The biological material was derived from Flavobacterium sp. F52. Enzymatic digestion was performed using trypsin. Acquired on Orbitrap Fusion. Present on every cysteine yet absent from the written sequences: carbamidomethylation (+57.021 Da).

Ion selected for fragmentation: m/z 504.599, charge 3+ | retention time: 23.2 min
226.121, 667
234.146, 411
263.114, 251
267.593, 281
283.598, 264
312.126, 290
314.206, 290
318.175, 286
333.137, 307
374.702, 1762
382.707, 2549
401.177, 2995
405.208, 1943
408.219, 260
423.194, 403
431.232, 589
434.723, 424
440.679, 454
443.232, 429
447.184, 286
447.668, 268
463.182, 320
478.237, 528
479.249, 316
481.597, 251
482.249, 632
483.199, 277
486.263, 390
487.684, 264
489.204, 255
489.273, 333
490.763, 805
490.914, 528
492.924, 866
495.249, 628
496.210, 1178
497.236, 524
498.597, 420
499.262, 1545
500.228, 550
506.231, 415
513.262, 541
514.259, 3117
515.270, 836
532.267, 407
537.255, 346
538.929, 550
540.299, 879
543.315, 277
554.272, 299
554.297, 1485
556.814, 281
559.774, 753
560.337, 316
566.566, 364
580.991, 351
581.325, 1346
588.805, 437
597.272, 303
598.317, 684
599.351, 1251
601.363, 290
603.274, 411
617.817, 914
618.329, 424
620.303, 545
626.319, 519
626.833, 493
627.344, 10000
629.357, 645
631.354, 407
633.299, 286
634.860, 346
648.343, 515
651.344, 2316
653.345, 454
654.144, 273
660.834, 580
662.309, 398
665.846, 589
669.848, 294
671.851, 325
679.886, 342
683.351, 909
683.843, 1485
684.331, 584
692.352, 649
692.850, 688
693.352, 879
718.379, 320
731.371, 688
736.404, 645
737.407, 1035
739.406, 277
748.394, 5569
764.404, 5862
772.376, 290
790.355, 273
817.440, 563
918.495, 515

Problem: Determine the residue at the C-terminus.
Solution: That is lysine (K).

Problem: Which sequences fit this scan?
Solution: REDLIHPFVSGNK
Est. probability: 90%
Other candidates: n/a

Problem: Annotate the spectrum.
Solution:
* 318.175 = y(3)
* 374.702 = y(7)^2
* 382.707 = b(6)^2
* 401.177 = b(3)
* 405.208 = y(4)
* 431.232 = b(7)^2
* 443.232 = y(8)^2
* 486.263 = y(5)-H2O
* 490.763 = y(9)-H2O^2
* 497.236 = b(4)-NH3
* 498.597 = prec-H2O^3
* 514.259 = b(4)
* 554.297 = b(9)^2
* 588.805 = b(10)-H2O^2
* 599.351 = a(5)
* 617.817 = b(11)-NH3^2
* 627.344 = b(5)
* 651.344 = y(6)
* 683.351 = b(12)^2
* 731.371 = y(7)-NH3
* 736.404 = a(6)
* 748.394 = y(7)
* 764.404 = b(6)

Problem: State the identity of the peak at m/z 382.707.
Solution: The ion b(6)^2 gives the peak at m/z 382.707; it corresponds to the first 6 residues (REDLIH), charge 2+.

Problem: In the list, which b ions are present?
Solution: b3, b4, b5, b6, b7, b9 and b12.